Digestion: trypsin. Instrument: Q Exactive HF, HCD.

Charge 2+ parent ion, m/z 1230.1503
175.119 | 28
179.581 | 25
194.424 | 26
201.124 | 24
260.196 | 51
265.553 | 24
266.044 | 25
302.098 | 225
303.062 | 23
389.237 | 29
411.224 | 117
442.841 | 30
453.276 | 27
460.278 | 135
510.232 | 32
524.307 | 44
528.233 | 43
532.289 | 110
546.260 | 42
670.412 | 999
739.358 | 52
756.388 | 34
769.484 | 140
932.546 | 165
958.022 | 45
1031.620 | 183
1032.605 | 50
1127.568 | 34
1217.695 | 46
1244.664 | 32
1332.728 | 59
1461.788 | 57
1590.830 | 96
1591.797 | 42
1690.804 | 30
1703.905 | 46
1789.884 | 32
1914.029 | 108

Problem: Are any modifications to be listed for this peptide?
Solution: The answer is no.

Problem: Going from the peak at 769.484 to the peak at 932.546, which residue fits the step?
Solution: With a residue mass of 163.063, tyrosine (Y) matches the gap of 163.062.

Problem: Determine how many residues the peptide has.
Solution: 23 residues in total.

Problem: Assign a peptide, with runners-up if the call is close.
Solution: LGNSSSPLLEEDSVVYVPIAEIK
Match confidence: 0.99

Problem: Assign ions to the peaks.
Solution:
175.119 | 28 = ?
179.581 | 25 = ?
194.424 | 26 = ?
201.124 | 24 = ?
260.196 | 51 = y2
265.553 | 24 = ?
266.044 | 25 = ?
302.098 | 225 = ?
303.062 | 23 = ?
389.237 | 29 = y3
411.224 | 117 = int PIAE
442.841 | 30 = ?
453.276 | 27 = ?
460.278 | 135 = y4
510.232 | 32 = ?
524.307 | 44 = int PIAEI
528.233 | 43 = b6-H2O
532.289 | 110 = ?
546.260 | 42 = b6
670.412 | 999 = y6
739.358 | 52 = b8-NH3
756.388 | 34 = b8
769.484 | 140 = y7
932.546 | 165 = y8
958.022 | 45 = ?
1031.620 | 183 = y9
1032.605 | 50 = ?
1127.568 | 34 = b11
1217.695 | 46 = y11
1244.664 | 32 = ?
1332.728 | 59 = y12
1461.788 | 57 = y13
1590.830 | 96 = y14
1591.797 | 42 = ?
1690.804 | 30 = b16
1703.905 | 46 = y15
1789.884 | 32 = b17
1914.029 | 108 = y17

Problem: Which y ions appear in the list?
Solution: y2, y3, y4, y6, y7, y8, y9, y11, y12, y13, y14, y15 and y17.

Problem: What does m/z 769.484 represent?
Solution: The ion y7 accounts for m/z 769.484: the last 7 residues (VPIAEIK), charge 1+.

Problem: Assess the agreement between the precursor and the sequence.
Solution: The computed m/z is 1230.1494; the error is therefore +0.7 ppm.

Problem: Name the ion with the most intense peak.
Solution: You are looking at y6 at m/z 670.412, which corresponds to the last 6 residues (PIAEIK), charge 1+.